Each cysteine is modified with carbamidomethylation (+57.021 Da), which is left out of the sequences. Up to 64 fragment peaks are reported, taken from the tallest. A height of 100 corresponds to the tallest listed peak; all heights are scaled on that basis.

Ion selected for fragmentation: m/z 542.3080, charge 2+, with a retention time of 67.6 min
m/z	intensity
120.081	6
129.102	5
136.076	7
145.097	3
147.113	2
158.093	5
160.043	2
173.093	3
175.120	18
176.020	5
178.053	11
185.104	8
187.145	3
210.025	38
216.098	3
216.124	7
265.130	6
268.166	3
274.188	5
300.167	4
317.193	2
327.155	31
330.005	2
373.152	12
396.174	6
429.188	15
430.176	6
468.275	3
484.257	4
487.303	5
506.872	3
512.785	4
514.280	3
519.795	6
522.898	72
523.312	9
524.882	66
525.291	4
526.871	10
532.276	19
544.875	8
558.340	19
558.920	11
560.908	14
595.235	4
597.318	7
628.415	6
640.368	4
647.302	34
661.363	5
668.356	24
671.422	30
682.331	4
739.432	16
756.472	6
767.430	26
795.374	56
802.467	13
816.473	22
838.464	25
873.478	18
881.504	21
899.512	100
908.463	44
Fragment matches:
- y(1), 175.120
- y(3), 317.193
- y(5), 487.303
- y(6), 558.340
- y(7), 671.422
- y(8), 802.467
- y(9), 899.512
- b(1), 185.104
- b(5), 597.318
- b(6), 668.356
- b(7), 767.430
- b(8), 838.464
- y(1)-17, 158.093
- y(3)-17, 300.167
- b(2)-17, 265.130
- b(3)-17, 396.174
- a(7), 739.432
- internal PMLAA, 484.257
Plausible peptides: {"(+27.99)-RPMLAAVAAR": "85%", "something else": "15%"}
Modified residues: formylation on the N-terminus; Chemical formula: C46H82N16O12S; Share of listed intensity explained: 34%; Bond coverage: 9 of 9; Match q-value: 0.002; Protein match: Betaine lipid synthase (BTA1, Q6DN05); Species: Chlamydomonas reinhardtii

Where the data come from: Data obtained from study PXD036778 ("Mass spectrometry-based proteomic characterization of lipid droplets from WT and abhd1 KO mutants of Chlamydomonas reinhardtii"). Species sampled: Chlamydomonas reinhardtii. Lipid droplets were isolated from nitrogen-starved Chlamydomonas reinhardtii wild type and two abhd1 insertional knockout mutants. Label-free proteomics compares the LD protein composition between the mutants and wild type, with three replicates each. Conditions of this sample: material: isolated lipid droplets; treatment: nitrogen starvation; genotype: wild type. Digest: trypsin. The peptides were measured on Q Exactive HF.